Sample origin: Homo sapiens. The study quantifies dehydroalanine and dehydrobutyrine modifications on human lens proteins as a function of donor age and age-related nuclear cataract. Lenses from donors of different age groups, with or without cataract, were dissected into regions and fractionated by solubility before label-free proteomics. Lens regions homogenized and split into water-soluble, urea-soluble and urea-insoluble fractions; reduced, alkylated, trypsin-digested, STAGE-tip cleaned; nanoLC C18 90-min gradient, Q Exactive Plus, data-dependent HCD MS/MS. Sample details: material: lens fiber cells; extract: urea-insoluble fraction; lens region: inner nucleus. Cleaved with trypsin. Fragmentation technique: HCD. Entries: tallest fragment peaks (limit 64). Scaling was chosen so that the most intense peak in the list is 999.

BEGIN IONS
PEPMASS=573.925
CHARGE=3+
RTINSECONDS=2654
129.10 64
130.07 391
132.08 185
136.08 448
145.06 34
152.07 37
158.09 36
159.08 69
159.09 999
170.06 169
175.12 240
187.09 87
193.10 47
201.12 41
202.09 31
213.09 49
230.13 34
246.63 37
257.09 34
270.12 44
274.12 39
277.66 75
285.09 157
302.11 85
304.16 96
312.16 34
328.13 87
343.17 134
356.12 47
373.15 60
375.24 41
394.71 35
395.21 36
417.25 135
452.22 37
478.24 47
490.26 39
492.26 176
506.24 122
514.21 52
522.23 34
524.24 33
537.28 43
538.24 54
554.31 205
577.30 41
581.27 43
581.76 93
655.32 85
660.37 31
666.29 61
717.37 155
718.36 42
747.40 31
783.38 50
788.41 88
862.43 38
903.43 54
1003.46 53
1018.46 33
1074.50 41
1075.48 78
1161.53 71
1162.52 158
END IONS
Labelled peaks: 175.12 -> y1 +R | 304.16 -> y2 +E | 417.25 -> y3 +I | 554.31 -> y4 +H | 277.66 -> y4++ | 717.37 -> y5 +Y | 788.41 -> y6 +A | 394.71 -> y6++ | 1074.50 -> y9 +GS(fo)N | 1161.53 -> y10 +S | 581.27 -> y10++ | 302.11 -> b2 +WD | 373.15 -> b3 +A | 158.09 -> y1-NH3 | 537.28 -> y4-NH3 | 274.12 -> a2 | 145.06 -> internal-SG | 136.08 -> imm. Y | 159.09 -> imm. W | 395.21 -> y6++ iso1
Proposed peptides:
- WDAWSGS(fo)NAYHIER (confidence 0.80)
Observed mass: 1718.753 Da